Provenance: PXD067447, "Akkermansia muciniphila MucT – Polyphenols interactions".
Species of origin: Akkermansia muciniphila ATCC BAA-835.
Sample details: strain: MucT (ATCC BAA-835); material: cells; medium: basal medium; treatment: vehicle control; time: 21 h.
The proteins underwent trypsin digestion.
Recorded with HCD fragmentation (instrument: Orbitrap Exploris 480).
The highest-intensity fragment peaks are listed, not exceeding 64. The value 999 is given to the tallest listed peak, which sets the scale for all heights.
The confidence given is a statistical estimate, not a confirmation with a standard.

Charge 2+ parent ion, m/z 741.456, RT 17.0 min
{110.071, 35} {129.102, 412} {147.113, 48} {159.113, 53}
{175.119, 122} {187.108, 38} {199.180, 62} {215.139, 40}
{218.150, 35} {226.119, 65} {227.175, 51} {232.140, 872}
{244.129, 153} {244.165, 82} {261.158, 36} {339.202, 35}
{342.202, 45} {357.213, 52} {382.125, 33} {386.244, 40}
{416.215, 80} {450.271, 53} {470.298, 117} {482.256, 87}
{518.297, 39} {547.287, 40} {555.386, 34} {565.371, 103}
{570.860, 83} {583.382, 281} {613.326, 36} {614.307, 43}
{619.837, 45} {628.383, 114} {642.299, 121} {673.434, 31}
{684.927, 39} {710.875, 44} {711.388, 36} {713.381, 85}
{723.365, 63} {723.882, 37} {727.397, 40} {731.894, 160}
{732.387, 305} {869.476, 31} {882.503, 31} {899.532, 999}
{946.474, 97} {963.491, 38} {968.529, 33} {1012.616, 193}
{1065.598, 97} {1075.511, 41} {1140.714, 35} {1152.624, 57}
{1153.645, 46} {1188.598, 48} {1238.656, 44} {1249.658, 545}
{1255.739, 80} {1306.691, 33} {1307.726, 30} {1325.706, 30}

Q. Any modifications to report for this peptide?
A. None.

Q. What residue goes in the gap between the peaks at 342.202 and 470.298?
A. With a residue mass of 128.095, lysine (K) matches the gap of 128.096.

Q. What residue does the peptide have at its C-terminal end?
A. Arginine (R)

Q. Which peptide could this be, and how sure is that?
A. LLDKLPEIKKER
Estimated probability: 0.99

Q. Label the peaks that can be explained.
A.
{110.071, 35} [?] {129.102, 412} [?] {147.113, 48} [?] {159.113, 53} [?]
{175.119, 122} [y1] {187.108, 38} [?] {199.180, 62} [a2] {215.139, 40} [?]
{218.150, 35} [?] {226.119, 65} [?] {227.175, 51} [b2] {232.140, 872} [?]
{244.129, 153} [?] {244.165, 82} [?] {261.158, 36} [?] {339.202, 35} [?]
{342.202, 45} [b3] {357.213, 52} [internal LDK] {382.125, 33} [?] {386.244, 40} [?]
{416.215, 80} [?] {450.271, 53} [y7^2+] {470.298, 117} [b4] {482.256, 87} [?]
{518.297, 39} [?] {547.287, 40} [?] {555.386, 34} [a5] {565.371, 103} [b5-H2O]
{570.860, 83} [y9^2+] {583.382, 281} [b5] {613.326, 36} [?] {614.307, 43} [?]
{619.837, 45} [?] {628.383, 114} [?] {642.299, 121} [?] {673.434, 31} [y5]
{684.927, 39} [?] {710.875, 44} [?] {711.388, 36} [?] {713.381, 85} [?]
{723.365, 63} [?] {723.882, 37} [?] {727.397, 40} [?] {731.894, 160} [?]
{732.387, 305} [?] {869.476, 31} [?] {882.503, 31} [y7-NH3] {899.532, 999} [y7]
{946.474, 97} [?] {963.491, 38} [?] {968.529, 33} [?] {1012.616, 193} [y8]
{1065.598, 97} [?] {1075.511, 41} [?] {1140.714, 35} [y9] {1152.624, 57} [?]
{1153.645, 46} [?] {1188.598, 48} [?] {1238.656, 44} [?] {1249.658, 545} [?]
{1255.739, 80} [y10] {1306.691, 33} [?] {1307.726, 30} [?] {1325.706, 30} [?]

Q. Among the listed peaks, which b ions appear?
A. b2, b3, b4 and b5.

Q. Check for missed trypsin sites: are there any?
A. 3 (after K4, K9 and K10).

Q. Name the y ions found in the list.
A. y1, y5, y7, y8, y9 and y10.

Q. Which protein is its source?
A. Thioredoxin domain-containing protein (Amuc_1484, B2UL33), residues 299 to 310.